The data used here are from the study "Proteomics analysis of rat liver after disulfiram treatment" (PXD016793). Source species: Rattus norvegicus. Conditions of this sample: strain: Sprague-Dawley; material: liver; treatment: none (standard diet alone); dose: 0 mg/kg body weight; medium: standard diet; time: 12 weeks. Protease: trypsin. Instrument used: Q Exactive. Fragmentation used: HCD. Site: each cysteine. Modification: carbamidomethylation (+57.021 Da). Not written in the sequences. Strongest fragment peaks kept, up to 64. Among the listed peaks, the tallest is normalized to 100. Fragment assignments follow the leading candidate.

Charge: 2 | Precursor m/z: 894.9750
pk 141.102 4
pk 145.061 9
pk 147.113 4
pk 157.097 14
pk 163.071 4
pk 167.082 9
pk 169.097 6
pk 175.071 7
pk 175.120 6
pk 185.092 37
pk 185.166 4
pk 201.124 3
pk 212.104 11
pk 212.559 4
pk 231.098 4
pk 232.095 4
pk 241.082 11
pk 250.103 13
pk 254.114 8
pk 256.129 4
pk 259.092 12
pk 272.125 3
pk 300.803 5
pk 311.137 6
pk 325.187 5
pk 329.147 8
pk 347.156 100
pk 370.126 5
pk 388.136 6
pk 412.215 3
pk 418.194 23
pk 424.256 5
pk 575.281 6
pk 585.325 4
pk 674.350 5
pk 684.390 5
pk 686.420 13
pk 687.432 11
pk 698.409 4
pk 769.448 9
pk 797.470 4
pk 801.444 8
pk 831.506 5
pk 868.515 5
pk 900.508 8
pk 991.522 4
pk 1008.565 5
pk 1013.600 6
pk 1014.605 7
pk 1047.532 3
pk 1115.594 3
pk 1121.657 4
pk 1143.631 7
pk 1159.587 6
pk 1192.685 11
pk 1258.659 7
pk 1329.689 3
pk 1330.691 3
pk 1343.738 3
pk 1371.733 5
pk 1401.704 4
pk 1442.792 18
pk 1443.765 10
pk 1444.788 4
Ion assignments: y2-H2O 145.061; y2 163.071; y3-H2O 232.095; y3 250.103; int PSS-H2O 254.114; int APS 256.129; int PSS 272.125; int PNI 325.187; y4-H2O 329.147; y4 347.156; int SPNI 412.215; y5 418.194; int PNIV 424.256; b5 575.281; b6 674.350; y11 1115.594; b10 1159.587; b11 1258.659; b13 1442.792
Match: YSPNIVKEDLVLAPSSG [99%]
Mods: none
Elemental formula: C80H129N19O27
Share of listed intensity explained: 43%
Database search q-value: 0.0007
Taxon: Rattus norvegicus